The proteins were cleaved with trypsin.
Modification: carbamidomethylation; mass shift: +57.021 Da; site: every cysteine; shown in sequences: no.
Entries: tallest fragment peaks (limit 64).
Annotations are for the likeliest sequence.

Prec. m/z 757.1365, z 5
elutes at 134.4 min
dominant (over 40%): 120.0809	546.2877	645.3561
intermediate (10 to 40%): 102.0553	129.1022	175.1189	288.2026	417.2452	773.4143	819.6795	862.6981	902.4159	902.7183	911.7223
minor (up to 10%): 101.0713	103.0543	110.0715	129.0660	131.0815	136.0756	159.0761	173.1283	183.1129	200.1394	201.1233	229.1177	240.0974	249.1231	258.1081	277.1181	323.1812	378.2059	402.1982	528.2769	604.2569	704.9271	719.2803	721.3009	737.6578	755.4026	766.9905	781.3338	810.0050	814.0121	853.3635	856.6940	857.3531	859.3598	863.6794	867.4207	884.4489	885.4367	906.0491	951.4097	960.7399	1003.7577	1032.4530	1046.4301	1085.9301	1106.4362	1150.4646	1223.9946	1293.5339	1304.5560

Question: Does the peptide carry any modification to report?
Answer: None.

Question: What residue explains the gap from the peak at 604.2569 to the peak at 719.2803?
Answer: A difference of 115.0234 is observed; it matches aspartate (D), residue mass 115.0269.

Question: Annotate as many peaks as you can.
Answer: Imm-Q = 101.0713 | Imm-E = 102.0553 | Imm-H = 110.0715 | Imm-F = 120.0809 | a2 = 131.0815 | b2 = 159.0761 | y1 = 175.1189 | AK internal = 200.1394 | EV-CO internal = 201.1233 | EV internal = 229.1177 | EQ-H2O internal = 240.0974 | EF-CO internal = 249.1231 | EQ internal = 258.1081 | EF internal = 277.1181 | y2 = 288.2026 | y5 2+ = 323.1812 | y6-H2O 2+ = 378.2059 | b4 = 402.1982 | y3 = 417.2452 | y4-H2O = 528.2769 | y4 = 546.2877 | b6 = 604.2569 | y5 = 645.3561 | b7 = 719.2803 | b13 2+ = 721.3009 | b19 3+ = 737.6578 | y6-H2O = 755.4026 | y6 = 773.4143 | b20 3+ = 781.3338 | b21 3+ = 819.6795 | b22 3+ = 862.6981 | y7-H2O = 884.4489 | y7-NH3 = 885.4367 | b23 3+ = 911.7223 | b24 3+ = 960.7399 | b25 3+ = 1003.7577 | b18 2+ = 1032.4530 | b26 3+ = 1046.4301 | b22 2+ = 1293.5339 | b12 = 1304.5560

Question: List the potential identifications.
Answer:
* SAKDSDDEEEVVHVDRDHFMDEFFEQVEEIR [very high, 99%]

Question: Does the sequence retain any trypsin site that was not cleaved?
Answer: Total missed: 2 (after K3 and R16).

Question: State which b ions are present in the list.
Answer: b2, b4, b6, b7, b12, b13, b18, b19, b20, b21, b22, b23, b24, b25 and b26.

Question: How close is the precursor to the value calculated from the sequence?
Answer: theoretical_mz=757.1370; error=-0.6 ppm.